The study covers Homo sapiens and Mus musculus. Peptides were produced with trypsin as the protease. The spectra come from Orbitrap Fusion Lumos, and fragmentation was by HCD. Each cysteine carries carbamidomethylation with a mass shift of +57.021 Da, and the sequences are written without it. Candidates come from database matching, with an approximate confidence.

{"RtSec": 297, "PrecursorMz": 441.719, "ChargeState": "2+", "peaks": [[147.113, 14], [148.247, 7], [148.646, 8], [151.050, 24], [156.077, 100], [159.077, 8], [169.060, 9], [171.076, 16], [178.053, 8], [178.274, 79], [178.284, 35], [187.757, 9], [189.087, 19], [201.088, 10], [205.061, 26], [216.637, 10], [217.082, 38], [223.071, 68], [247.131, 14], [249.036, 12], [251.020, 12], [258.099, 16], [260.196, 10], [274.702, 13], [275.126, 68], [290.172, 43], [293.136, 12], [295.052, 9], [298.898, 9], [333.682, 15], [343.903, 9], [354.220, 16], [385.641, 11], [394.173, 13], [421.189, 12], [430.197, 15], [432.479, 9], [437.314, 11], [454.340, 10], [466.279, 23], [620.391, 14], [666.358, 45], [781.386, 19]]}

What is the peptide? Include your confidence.
TDAEYRK (fairly high)

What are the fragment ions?
147.11 is y1 +K, 466.28 is y3 +YR, 666.36 is y5 +AE, 333.68 is y5²⁺, 781.39 is y6 +D, 217.08 is b2 +TD, 189.09 is a2